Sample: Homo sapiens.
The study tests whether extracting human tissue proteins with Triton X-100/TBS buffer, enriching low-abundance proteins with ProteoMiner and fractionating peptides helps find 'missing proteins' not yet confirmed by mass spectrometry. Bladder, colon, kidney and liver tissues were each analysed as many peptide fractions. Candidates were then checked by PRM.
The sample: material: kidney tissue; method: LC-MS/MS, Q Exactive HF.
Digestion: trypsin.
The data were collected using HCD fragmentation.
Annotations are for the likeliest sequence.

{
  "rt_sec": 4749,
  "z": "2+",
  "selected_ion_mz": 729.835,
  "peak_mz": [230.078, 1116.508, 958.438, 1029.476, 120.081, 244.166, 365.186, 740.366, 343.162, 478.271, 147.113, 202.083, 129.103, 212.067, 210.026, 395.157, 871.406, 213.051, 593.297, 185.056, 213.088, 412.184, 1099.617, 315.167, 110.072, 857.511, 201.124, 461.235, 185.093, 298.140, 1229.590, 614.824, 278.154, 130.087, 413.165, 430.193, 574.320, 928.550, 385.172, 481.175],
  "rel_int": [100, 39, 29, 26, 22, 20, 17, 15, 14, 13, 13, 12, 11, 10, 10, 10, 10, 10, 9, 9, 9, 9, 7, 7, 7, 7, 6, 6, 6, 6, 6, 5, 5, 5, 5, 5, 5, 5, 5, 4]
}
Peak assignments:
Imm-F	120.081
y1-H2O	129.103
y1-NH3	130.087
y1	147.113
LS internal	201.124
a2	202.083
b2-H2O	212.067
b2-NH3	213.051
b2	230.078
y2	278.154
a3	315.167
b3	343.162
y3	365.186
b4-H2O	412.184
b4-NH3	413.165
b4	430.193
y4	478.271
SMFD internal	481.175
y5	593.297
y6	740.366
y7	871.406
y8	958.438
y9	1029.476
y10	1116.508
y11	1229.590
Best hit: N(+0.98)NLSASMFDLSMK 0.50; or NN(+0.98)LSASMFDLSMK 0.45
These differ only in where the modification sits.
Observed mass: 1457.655 Da